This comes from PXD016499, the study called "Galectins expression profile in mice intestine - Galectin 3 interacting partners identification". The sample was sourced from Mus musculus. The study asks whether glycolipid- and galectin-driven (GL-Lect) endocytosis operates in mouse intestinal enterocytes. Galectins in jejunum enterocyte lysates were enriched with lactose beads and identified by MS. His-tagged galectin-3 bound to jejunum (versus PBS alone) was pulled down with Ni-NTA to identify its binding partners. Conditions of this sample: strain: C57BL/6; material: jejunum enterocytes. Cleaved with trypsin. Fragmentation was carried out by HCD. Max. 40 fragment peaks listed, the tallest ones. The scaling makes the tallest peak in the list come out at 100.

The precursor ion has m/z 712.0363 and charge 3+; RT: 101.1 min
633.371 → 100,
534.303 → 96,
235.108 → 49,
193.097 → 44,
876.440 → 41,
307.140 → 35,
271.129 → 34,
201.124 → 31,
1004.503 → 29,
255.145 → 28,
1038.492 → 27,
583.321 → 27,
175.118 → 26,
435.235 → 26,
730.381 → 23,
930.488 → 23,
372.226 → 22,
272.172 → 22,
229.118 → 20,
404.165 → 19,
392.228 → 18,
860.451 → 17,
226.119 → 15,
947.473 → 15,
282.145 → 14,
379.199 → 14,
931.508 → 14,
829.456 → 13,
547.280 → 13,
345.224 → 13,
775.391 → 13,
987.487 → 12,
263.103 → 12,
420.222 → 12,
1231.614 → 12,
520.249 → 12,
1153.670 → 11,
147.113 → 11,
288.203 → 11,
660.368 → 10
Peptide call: DLATEGTM(ox)FPLLVFPNPQK
Reliability: probable
Runners-up: nothing close
Bonds covered: 6 of 18
Neutral mass: 2133.087 Da
Ions assigned: 201.124 is a2, 583.321 is y5, 730.381 is y6, 372.226 is y3, 229.118 is b2, 282.145 is b3-H2O, 829.456 is y7, 147.113 is y1